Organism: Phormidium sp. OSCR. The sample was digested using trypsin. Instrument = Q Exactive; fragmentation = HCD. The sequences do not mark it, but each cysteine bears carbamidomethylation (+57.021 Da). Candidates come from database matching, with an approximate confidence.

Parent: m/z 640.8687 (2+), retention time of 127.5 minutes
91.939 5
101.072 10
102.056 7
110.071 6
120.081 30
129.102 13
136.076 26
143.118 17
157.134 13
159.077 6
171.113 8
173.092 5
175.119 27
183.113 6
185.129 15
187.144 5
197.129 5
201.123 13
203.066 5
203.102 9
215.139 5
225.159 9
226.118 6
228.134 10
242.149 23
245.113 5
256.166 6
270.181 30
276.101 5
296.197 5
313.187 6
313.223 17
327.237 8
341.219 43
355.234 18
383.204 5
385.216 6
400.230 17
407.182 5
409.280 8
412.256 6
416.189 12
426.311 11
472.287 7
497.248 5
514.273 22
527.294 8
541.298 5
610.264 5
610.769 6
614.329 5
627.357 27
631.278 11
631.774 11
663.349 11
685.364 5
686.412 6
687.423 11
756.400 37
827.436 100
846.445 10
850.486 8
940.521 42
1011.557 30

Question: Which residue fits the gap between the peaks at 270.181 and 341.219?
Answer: Delta = 71.038; match: alanine (A) (residue mass 71.037).

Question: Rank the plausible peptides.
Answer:
#1 VGIAIAEINPQR: secure

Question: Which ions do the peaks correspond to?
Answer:
y1 175.119
y3 400.230
y4 514.273
y5 627.357
y6 756.400
y7 827.436
y8 940.521
y9 1011.557
b3 270.181
b4 341.219
y3-NH3 383.204
y4-NH3 497.248
a2 129.102
a4 313.223
GI-CO internal 143.118
IA-CO internal 157.134
GI internal 171.113
IA internal 185.129
PQ internal 226.118
IN internal 228.134
GIA internal 242.149
AIA internal 256.166
GIAI internal 355.234
Q immonium 101.072
E immonium 102.056

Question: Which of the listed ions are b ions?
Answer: b3 and b4.

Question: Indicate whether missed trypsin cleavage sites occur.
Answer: None were missed.

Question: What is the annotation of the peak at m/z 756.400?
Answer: Peak m/z 756.400 -> y6: the last 6 residues (EINPQR), charge 1+.